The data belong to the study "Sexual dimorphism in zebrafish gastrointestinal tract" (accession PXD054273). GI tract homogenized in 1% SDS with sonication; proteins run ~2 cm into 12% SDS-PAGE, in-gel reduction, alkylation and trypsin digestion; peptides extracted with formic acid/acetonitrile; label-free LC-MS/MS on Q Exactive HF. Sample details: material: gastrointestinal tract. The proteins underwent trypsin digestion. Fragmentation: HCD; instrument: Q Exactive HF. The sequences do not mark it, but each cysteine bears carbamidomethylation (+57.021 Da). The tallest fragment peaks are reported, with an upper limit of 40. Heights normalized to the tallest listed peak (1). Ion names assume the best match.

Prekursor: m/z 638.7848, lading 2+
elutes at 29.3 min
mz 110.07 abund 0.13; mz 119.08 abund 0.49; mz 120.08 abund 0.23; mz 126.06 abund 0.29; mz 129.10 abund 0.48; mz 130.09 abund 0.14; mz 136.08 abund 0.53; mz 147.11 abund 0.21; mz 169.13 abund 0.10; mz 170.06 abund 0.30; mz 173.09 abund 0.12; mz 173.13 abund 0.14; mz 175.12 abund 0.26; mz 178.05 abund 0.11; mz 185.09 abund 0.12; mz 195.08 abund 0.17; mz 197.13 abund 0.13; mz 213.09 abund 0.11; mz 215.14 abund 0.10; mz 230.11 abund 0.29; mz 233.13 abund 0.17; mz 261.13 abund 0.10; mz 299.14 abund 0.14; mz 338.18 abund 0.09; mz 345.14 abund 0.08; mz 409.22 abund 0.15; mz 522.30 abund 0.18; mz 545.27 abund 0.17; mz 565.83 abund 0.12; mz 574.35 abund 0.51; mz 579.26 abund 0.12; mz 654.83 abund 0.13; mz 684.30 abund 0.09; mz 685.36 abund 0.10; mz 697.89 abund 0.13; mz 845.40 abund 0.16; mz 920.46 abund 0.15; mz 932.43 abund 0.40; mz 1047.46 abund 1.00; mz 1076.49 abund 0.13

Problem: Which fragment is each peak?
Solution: 136.08: immonium Y; 175.12: y1; 213.09: b2-NH3; 230.11: b2; 338.18: y2; 345.14: b3; 409.22: y3; 522.30: y4; 579.26: y9-H2O 2+; 685.36: y5; 845.40: y6; 932.43: y7; 1047.46: y8

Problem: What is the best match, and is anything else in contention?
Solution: TQDSCYLAYR
P(correct): 0.99

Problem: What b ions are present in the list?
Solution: b2 and b3.

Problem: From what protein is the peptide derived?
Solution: NAD(P)(+)--arginine ADP-ribosyltransferase (art4, E7F1D1), residues 145 to 154.

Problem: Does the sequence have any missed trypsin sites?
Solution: Zero missed sites.